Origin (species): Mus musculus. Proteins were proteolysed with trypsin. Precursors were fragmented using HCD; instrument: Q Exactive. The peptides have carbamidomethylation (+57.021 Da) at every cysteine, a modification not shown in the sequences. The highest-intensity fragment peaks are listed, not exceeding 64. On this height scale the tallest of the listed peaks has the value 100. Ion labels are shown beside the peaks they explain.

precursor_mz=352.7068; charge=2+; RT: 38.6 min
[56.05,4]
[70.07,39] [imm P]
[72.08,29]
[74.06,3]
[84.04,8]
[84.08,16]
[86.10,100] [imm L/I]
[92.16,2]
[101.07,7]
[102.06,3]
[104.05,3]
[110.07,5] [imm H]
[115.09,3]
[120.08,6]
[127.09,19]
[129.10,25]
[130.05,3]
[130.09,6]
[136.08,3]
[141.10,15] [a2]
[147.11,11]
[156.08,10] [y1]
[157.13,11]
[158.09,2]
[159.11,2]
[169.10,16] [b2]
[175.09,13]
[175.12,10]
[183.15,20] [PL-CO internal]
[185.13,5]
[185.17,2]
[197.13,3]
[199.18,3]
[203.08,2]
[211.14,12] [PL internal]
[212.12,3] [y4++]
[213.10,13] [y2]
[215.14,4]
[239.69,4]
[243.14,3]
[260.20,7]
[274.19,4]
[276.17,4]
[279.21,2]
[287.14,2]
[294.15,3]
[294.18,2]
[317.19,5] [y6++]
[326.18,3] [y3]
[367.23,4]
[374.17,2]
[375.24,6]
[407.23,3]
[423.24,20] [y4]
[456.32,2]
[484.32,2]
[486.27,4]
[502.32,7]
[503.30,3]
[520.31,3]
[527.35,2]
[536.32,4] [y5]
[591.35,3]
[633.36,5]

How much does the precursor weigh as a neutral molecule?
From (m/z − 1.00728) × 2 we get 703.399 Da.

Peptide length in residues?
Residues: 7.

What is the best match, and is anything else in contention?
APLPLGH
Assignment confidence: 0.99
Other candidates: none close

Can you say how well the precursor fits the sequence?
By calculation the m/z is 352.7081, which means an error of -3.8 ppm.

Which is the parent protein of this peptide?
Leukotriene A-4 hydrolase (Lta4h, P24527), residues 511 to 517.

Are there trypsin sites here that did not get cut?
None.

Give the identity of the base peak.
For m/z 86.10, the assignment is imm L/I: the immonium ion of leucine or isoleucine.